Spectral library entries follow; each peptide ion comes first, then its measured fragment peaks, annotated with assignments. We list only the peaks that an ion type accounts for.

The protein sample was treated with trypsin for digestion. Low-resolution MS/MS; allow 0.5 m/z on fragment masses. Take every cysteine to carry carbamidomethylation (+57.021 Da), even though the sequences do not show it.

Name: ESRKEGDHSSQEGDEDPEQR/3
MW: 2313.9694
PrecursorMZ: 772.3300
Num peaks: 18
303.2 7 y2+
529.2 49 y4+
530.3 7 y4+ iso1
557.4 5 b10++
612.7 9 b11-NH3++ or b11-H2O++
621.5 7 b11++
644.2 11 y5+
676.8 13 b12-H2O++
729.6 18 y19+++
757.3 19 y13++
763.3 16 b14-NH3++ or b14-H2O++
836.5 7 b15++
885.1 56 b16-H2O++
894.0 100 b16++
972.1 8 y17++
1050.0 8 y18++
1074.6 4 y9+
1427.4 3 b13+
Estimated confidence: almost certain

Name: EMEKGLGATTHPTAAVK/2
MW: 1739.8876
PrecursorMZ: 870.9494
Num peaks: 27
489.3 5 y5+
500.1 6 b4-H2O+
518.4 5 b4+
557.3 11 b5-H2O+
568.3 9 y6-H2O+
586.4 54 y6+
587.3 13 y6+ iso1
660.4 10 a6+
670.3 11 b6-H2O+
676.9 45 y14++
688.4 14 b6+
741.3 24 y15++
748.4 12 b15++
798.2 72 b16++
806.7 34 y16++
861.9 100 p-H2O++
925.7 22 y9+
996.6 15 y10+
1053.6 69 y11+
1054.6 30 y11+ iso1
1137.6 24 b11-H2O+
1138.7 19 b11-H2O+ iso1
1155.6 29 b11+
1156.8 15 b11+ iso1
1223.7 58 y13+
1224.8 29 y13+ iso1
1424.8 5 b14+
Estimated confidence: almost certain